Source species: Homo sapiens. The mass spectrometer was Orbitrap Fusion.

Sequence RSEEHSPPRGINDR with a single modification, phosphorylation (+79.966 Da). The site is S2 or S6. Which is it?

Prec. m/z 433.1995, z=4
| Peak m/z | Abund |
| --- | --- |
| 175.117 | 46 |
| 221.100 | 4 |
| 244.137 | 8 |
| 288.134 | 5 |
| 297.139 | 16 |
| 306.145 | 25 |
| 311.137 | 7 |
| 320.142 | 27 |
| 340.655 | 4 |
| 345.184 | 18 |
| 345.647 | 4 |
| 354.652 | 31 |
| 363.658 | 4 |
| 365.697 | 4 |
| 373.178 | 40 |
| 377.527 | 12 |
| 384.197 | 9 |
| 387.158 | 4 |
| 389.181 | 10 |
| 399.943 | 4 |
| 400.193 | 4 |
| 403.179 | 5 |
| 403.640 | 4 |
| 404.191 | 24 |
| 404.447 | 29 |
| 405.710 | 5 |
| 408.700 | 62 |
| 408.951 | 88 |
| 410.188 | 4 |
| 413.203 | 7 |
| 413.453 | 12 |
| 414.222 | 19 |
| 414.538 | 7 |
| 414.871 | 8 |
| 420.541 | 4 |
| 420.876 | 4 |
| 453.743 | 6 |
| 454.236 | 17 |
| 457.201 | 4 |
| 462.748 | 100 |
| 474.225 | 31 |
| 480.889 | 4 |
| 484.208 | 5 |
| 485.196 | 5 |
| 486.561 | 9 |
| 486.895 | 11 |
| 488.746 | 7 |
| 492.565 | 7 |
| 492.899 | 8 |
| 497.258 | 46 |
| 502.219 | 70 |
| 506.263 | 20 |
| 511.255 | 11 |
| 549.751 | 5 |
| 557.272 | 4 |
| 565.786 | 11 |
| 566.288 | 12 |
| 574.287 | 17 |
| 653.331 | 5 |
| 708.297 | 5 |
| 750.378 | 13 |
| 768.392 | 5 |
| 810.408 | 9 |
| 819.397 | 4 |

b5^2+ at 320.142, b3 at 373.178 and b4 at 502.219 can be explained by S6 but not by S2. The modification resides on S6; written in full, RSEEHS(+79.97)PPRGINDR.

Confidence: near certain
Annotated peaks: y1 at 175.117; b2 at 244.137; b5-18^2+ at 311.137; b5^2+ at 320.142; a3 at 345.184; b6-98^2+ at 354.652; y6^2+ at 365.697; b3 at 373.178; y3-17 at 387.158; b7-98^2+ at 403.179; b6^2+ at 403.640; y7-17^2+ at 405.710; precursor-98^4+ at 408.700; precursor-98^4+ M+1 at 408.951; y10^3+ at 410.188; y7^2+ at 414.222; y8-18^2+ at 453.743; y8-17^2+ at 454.236; y8^2+ at 462.748; a4 at 474.225; b4-18 at 484.208; b4-17 at 485.196; y9-98^2+ at 497.258; b4 at 502.219; y10-98^2+ at 565.786; y10-98^2+ M+1 at 566.288; y5 at 574.287; int(PRGIND) at 653.331; b6-98 at 708.297; y7-17 at 810.408